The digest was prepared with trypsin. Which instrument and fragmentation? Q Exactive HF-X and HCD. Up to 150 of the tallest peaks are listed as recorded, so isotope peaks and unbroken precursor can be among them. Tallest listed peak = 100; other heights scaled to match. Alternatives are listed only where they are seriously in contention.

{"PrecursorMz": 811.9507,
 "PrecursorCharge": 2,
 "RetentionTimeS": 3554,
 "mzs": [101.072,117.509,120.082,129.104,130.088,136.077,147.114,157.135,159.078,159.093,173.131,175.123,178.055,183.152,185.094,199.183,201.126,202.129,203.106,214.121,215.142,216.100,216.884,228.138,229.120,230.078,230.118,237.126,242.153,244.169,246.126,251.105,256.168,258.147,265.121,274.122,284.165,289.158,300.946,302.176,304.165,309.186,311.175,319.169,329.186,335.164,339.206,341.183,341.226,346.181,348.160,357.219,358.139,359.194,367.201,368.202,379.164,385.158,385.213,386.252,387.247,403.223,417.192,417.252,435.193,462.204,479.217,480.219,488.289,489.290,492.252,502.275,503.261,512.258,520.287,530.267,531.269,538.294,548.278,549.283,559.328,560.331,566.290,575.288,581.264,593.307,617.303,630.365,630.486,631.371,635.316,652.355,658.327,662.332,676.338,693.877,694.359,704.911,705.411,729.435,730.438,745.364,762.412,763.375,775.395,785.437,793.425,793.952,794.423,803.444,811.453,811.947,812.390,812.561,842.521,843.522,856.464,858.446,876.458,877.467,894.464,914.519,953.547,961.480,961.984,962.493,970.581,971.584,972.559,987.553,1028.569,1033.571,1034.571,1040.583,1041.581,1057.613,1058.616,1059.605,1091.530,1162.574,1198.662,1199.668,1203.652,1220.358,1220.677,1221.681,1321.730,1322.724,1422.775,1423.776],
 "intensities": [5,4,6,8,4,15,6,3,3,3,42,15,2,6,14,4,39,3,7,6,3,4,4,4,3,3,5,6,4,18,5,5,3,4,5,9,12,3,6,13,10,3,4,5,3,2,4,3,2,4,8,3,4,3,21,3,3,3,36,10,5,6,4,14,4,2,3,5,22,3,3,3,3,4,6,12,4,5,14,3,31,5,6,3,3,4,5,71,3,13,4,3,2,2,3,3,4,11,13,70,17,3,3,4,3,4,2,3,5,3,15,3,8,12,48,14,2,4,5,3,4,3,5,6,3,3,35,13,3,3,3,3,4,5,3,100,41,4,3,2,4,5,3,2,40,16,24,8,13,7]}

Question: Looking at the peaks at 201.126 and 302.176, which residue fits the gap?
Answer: The peaks are 101.050 apart, matching threonine (T) with residue mass 101.048.

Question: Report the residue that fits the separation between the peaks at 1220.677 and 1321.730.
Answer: Observed difference: 101.053. Matching residue: threonine (T). Residue mass: 101.048.

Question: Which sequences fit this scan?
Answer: SLTTYSQLVAAAIER
Certainty: firm

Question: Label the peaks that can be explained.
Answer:
175.123: y1
304.165: y2
417.252: y3
488.289: y4
559.328: y5
630.365: y6
729.435: y7
842.521: y8
970.581: y9
1057.613: y10
1220.677: y11
1321.730: y12
1422.775: y13
201.126: b2
302.176: b3
403.223: b4
566.290: b5
894.464: b8
953.547: y9-NH3
1040.583: y10-NH3
1203.652: y11-NH3
284.165: b3-H2O
385.213: b4-H2O
548.278: b5-H2O
635.316: b6-H2O
763.375: b7-H2O
876.458: b8-H2O
173.131: a2
538.294: a5
803.444: precursor-NH3++
811.947: precursor++
185.094: TT-H2O internal
203.106: TT internal
214.121: AAA internal
215.142: LT internal
216.100: SQ internal
237.126: TY-CO internal
242.153: QL internal
251.105: YS internal
256.168: AAI internal
265.121: TY internal
311.175: SQL-H2O internal
329.186: SQL internal
379.164: YSQ internal
492.252: YSQL internal
101.072: imm. Q
136.077: imm. Y
202.129: b2 M+1
489.290: y4 M+1
549.283: b5-H2O M+1
560.331: y5 M+1
631.371: y6 M+1
730.438: y7 M+1
843.522: y8 M+1
877.467: b8-H2O M+1
971.584: y9 M+1
1041.581: y10-NH3 M+1
1058.616: y10 M+1
1221.681: y11 M+1
1322.724: y12 M+1
1423.776: y13 M+1